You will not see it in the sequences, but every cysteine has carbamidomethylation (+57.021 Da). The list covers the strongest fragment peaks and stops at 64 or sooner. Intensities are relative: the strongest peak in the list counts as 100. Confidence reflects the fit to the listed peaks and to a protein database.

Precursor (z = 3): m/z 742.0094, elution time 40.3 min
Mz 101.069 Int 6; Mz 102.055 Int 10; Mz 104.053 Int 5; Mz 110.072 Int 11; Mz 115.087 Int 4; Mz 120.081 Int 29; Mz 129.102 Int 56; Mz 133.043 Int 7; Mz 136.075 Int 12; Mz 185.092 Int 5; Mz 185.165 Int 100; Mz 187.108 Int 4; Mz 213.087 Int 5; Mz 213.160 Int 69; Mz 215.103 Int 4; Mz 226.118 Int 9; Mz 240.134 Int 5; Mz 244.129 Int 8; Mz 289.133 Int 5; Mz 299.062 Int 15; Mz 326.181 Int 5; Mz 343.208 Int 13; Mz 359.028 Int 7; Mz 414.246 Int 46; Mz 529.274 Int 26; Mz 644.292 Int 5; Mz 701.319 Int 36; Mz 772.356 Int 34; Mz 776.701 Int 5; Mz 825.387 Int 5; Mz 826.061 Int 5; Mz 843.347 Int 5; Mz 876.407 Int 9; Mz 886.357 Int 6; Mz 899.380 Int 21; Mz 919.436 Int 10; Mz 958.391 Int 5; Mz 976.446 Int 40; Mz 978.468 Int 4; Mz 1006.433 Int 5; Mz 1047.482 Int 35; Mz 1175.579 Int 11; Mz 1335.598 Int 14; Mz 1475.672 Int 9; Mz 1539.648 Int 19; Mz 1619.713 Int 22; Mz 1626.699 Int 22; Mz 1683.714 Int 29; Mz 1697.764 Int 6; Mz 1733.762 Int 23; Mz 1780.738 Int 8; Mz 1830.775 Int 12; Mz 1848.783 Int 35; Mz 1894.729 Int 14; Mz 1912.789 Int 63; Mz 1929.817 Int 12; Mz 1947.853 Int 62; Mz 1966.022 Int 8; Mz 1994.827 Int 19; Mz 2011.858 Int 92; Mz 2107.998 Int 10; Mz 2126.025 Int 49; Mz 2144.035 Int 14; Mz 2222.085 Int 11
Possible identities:
#1 LVVDNGSGM[Oxidation]CKAGFAGDDAPRA [99%]
Modified residues: oxidation on M9
Calculated mass: 2223.0049 Da
Error: +0.7 ppm
Explained intensity: 71%
Protein match: Actin, cytoplasmic 1 (Actb, P60710)
Position in protein: 8-29
Organism: Mus musculus
Ions assigned: y3 343.208; y4 414.246; y5 529.274; y7 701.319; y8 772.356; y10 976.446; y11 1047.482; y12 1175.579; y13 1335.598; y16 1626.699; y17 1683.714; y18^2 899.380; y19 1912.789; y20 2011.858; y20^2 1006.433; b2 213.160; y3-17 326.181; y15-64 1475.672; y17-64 1619.713; y18-64 1733.762; y18-17 1780.738; y19-64 1848.783; y20-64 1947.853; y20-17 1994.827; a2 185.165; int VD-28 187.108; int VD 215.103; int CK 289.133; immonium M 104.053; immonium F 120.081; immonium C(cam) 133.043

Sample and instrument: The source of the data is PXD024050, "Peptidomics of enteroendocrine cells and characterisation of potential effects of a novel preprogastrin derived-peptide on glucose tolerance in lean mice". The biological source of the sample is Mus musculus. The analysis was done without digesting the sample with a protease. What were the spectra measured on? Q Exactive.